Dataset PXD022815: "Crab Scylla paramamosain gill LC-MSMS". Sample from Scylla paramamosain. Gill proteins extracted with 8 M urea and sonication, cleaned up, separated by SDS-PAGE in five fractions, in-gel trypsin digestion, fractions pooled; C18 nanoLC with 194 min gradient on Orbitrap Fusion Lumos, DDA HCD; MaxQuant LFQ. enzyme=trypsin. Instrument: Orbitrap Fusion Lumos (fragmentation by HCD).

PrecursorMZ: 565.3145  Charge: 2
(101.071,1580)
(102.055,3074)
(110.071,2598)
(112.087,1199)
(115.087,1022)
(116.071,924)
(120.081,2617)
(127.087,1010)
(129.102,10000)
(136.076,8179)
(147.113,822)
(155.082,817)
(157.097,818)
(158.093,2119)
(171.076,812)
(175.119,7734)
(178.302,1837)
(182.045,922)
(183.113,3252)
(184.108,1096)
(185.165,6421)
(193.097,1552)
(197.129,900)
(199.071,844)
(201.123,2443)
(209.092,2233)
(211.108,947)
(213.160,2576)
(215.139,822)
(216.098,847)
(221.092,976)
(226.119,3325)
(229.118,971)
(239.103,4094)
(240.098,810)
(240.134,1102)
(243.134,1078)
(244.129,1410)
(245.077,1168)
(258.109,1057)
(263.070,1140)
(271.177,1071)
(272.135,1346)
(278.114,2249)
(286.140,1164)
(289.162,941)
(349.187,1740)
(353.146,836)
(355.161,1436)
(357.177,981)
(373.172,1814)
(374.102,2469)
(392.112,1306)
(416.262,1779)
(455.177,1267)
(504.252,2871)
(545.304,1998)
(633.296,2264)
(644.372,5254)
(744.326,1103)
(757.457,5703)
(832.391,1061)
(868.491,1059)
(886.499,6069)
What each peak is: imm Q = 101.071, imm E = 102.055, imm R-NH3 = 112.087, y1-NH3 = 158.093, y1 = 175.119, b2-H2O = 226.119, b2 = 244.129, y2-NH3 = 271.177, b3-H2O = 355.161, internal VEQ = 357.177, b3 = 373.172, y3 = 416.262, y4 = 545.304, y5 = 644.372, y6 = 757.457, y7-H2O = 868.491, y7 = 886.499
Best hit: DKEIVEQLR
Confidence: 0.99
Mods: none; Molecular formula: C48H84N14O17; Calculated mass: 1128.6139 Da; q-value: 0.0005; Protein match: AAA+ ATPase domain-containing protein (O3P69_001483, A0AAW0UXR1); Taxon: Scylla paramamosain; Neutral mass: 1128.614 Da